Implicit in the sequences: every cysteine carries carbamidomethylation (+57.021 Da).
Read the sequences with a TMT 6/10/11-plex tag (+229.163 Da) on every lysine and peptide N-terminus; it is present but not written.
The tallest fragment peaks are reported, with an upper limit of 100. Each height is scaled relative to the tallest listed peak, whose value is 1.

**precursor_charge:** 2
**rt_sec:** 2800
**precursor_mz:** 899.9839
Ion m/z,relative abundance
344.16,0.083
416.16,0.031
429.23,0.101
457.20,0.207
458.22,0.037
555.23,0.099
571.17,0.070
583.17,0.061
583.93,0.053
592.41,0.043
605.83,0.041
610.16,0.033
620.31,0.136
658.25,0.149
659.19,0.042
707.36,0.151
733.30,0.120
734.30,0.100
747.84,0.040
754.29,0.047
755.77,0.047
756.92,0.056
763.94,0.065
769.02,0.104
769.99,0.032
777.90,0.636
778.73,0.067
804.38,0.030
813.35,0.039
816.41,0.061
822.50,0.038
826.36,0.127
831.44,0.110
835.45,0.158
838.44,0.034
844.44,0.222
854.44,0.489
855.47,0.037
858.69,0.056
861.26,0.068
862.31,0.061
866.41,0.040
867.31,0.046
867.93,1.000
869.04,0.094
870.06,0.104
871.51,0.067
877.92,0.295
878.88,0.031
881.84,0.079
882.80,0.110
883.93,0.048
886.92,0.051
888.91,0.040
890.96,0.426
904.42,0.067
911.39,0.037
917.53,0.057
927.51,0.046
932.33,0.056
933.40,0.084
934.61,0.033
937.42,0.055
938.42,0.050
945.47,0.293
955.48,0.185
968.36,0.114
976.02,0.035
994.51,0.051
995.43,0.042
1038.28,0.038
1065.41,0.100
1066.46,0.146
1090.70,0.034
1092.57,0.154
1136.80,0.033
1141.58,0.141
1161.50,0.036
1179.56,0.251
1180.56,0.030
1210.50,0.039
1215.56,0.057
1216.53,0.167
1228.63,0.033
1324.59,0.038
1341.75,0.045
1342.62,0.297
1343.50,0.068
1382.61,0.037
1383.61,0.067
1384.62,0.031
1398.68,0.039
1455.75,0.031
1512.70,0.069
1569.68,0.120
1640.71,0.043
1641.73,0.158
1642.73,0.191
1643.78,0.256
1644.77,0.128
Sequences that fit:
1) GGIYSHTPVSLGRPE, 99%
Modified residues: only the fixed ones
Formula: C77[13C]4H128N21[15N]O24
Theoretical neutral mass: 1797.9576 Da
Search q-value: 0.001
Observed mass: 1797.953 Da
Cleavage: one end was not made by the enzyme
Order taken from the database: P8-V9, P14-E15
Interpreted peaks:
458.22	y4
658.25	y6
854.44	y8
955.48	y9
1092.57	y10
1179.56	y11
1342.62	y12
1455.75	y13
1512.70	y14
756.92	y14++
344.16	b2
457.20	b3
620.31	b4
707.36	b5
844.44	b6
945.47	b7
1141.58	b9
1228.63	b10
1341.75	b11
1398.68	b12
777.90	b13++
937.42	y9-H2O
1161.50	y11-H2O
1324.59	y12-H2O
826.36	b6-H2O
927.51	b7-H2O
1210.50	b10-H2O
429.23	a3
592.41	a4
816.41	a6
890.96	parent-H2O++
659.19	y6 isotope
855.47	y8 isotope
1180.56	y11 isotope
1343.50	y12 isotope

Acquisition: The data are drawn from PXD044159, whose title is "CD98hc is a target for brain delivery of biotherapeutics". The biological material was derived from Homo sapiens. Enzymatic digestion was performed using trypsin. Fragmentation: CID; instrument: Orbitrap Fusion. Fragment m/z values are accurate only to about 0.5.